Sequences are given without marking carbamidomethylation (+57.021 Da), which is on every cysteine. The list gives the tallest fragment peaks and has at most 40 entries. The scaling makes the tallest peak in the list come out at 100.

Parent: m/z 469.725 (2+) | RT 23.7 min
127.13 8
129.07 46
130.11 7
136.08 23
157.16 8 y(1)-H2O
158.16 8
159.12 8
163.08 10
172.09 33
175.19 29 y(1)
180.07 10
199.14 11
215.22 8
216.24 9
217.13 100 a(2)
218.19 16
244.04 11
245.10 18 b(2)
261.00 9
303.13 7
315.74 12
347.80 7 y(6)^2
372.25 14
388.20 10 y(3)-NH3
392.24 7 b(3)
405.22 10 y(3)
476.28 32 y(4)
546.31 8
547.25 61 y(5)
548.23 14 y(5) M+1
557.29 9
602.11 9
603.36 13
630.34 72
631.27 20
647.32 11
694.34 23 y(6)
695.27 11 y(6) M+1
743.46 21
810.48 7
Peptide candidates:
1. MLM(+15.99)AATER, near certain, 98%
Modifications: oxidation on M3; Monoisotopic mass: 937.4361 Da; Matched intensity: 44%; Protein: L-lactate 2-monooxygenase (MSMEI_3870, I7FNP4); Position in protein: 72-79; Observed mass: 937.435 Da; Residues whose order the peaks leave open: M1-L2, T6-E7

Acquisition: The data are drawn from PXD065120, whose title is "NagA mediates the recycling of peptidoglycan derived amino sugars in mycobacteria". This one is from Mycolicibacterium smegmatis. Proteolysis: trypsin. Mass spectrometer used: Orbitrap Fusion. Fragments were measured at unit resolution, so match them within 0.5 m/z.